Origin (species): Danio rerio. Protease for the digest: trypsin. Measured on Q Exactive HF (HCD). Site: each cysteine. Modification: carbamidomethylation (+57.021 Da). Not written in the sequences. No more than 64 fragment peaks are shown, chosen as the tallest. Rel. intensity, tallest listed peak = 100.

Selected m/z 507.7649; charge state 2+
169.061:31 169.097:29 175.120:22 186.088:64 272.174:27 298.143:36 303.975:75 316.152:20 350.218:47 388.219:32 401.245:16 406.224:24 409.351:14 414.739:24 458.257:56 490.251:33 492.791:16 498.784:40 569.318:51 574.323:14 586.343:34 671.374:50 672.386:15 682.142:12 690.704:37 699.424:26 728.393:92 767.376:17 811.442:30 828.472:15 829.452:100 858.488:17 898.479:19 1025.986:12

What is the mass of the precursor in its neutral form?
With 1.00728 as the proton mass, (m/z − 1.00728) × 2 = 1013.515 Da.

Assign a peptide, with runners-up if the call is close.
GQTGPSVSGPK
Certainty: 0.99

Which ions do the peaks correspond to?
829.452 -> y9+ | 728.393 -> y8+ | 186.088 -> b2+ | 671.374 -> y7+ | 388.219 -> y4+ | 169.061 -> b2-NH3+ | 811.442 -> y9-H2O+ | 406.224 -> y9-H2O++ | 574.323 -> y6+

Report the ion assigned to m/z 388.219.
mz=388.219; ion=y4+; description=the last 4 residues (SGPK), charge 1+